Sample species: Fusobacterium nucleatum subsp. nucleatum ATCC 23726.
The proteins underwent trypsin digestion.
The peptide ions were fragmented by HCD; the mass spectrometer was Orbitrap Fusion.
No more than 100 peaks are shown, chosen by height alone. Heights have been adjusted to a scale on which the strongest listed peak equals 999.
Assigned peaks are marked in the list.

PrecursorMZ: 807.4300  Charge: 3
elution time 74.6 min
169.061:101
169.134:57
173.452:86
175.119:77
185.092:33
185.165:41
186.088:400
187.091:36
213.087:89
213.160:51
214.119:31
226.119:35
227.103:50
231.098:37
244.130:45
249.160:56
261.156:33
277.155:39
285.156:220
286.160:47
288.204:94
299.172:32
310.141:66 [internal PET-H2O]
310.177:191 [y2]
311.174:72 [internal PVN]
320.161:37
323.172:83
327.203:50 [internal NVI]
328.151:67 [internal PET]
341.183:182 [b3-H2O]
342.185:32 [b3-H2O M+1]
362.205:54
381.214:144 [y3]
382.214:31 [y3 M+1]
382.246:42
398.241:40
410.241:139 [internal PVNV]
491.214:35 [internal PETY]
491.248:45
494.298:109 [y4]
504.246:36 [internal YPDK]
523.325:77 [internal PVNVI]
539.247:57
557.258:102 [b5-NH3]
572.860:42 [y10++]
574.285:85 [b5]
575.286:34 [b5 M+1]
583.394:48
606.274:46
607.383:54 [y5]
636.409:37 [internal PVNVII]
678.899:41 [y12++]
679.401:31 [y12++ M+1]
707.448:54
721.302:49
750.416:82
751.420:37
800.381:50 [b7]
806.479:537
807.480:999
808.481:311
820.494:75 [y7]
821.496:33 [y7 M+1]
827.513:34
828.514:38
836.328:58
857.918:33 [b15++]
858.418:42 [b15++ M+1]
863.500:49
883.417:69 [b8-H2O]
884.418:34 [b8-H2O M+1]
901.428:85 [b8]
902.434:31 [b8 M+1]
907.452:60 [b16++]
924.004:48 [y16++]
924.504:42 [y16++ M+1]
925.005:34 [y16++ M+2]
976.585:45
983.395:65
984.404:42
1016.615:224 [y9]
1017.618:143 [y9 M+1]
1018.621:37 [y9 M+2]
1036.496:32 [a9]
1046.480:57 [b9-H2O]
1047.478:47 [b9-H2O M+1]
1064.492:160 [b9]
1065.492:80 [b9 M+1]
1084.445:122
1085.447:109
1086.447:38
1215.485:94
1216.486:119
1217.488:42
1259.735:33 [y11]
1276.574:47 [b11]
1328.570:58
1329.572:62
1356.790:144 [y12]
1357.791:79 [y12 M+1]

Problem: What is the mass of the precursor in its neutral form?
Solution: 2419.268 Da, where the mass equals 3 times (m/z − 1.00728).

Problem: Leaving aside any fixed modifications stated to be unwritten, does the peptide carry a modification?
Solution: No, none to report.

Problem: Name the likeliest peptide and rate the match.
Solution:
1) KTETNPETYPDKPVNVIIAYK, 0.99
Probably mixed in: GQVLMTFDDDETNK (2+, m/z 806.86): b2 186.088, y2 261.156, b3 285.156, y3 362.205, b4 398.241, y4 491.248, y5 606.274, y6 721.302, y7 836.328, y8 983.395, y9 1084.445, y10 1215.485, y11 1328.570